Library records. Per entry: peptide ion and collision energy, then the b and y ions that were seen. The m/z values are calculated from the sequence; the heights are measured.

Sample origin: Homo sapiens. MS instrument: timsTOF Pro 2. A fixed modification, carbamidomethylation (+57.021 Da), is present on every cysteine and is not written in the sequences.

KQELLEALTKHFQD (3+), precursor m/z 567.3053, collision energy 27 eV
262.103 12 y2
480.251 100 y8(2+)
601.314 84 y10(2+)
612.372 33 b5
674.326 23 y5
719.906 33 b12(2+)
722.378 81 y12(2+)
741.414 73 b6
775.373 15 y6
812.451 11 b7
888.457 33 y7
959.495 16 y8
1088.537 11 y9
1154.678 26 b10

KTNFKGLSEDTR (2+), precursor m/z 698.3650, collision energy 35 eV
276.167 91 y2
344.193 74 b3
619.356 62 b5
676.378 77 b6
720.352 51 y6
777.374 37 y7
905.469 18 y8
1005.536 42 b9
1052.537 100 y9
1120.563 15 b10
1166.580 63 y10

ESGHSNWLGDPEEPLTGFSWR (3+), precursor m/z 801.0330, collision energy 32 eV
361.198 15 y2
399.662 38 b7(2+)
411.162 6 b4
448.230 69 y3
456.204 28 b8(2+)
482.256 100 y8(2+)
484.715 33 b9(2+)
542.228 33 b10(2+)
546.777 46 y9(2+)
590.755 15 b11(2+)
595.299 34 y4
612.237 8 b6
652.320 22 y5
655.276 38 b12(2+)
659.825 58 y11(2+)
719.797 17 b13(2+)
753.368 37 y6
798.317 6 b7
802.391 16 y14(2+)
824.866 27 b15(2+)
875.389 17 b16(2+)
903.900 43 b17(2+)
911.401 23 b8
963.505 78 y8
968.422 31 b9
977.434 33 b18(2+)
1020.950 13 b19(2+)
1083.449 48 b10
1092.547 15 y9
1221.590 12 y10
1309.544 6 b12
1318.643 11 y11
1433.670 21 y12
1438.587 29 b13
1490.691 12 y13